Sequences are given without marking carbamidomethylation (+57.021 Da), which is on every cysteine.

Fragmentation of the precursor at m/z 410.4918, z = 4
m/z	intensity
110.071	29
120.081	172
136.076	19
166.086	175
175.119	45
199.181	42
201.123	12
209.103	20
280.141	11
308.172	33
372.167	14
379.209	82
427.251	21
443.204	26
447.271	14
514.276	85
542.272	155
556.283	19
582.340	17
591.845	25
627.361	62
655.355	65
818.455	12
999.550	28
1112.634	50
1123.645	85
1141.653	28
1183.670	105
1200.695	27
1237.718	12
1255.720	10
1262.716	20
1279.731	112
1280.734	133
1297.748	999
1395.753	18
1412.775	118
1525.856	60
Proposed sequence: ILDPALLRPGRFDR (prob. 0.85)
PTMs: none | Elemental formula: C74H123N23O19 | Calculated mass: 1637.9366 Da | Bonds covered: 5 of 13 | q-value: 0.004 | Residues the ladder does not order: A5-D13
Explained peaks: 1297.75 y11, 120.08 Imm-F, 1280.73 y11-H2O M+1, 1412.78 y12, 1279.73 y11-H2O, 1183.67 y10-NH3, 1525.86 y13, 1112.63 y9-NH3, 175.12 y1, 199.18 a2, 999.55 y8-NH3, 1200.70 y10, 591.85 y10-H2O(2+), 1395.75 y12-NH3

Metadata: Proteolysis was carried out with trypsin. Run on Orbitrap Exploris 480.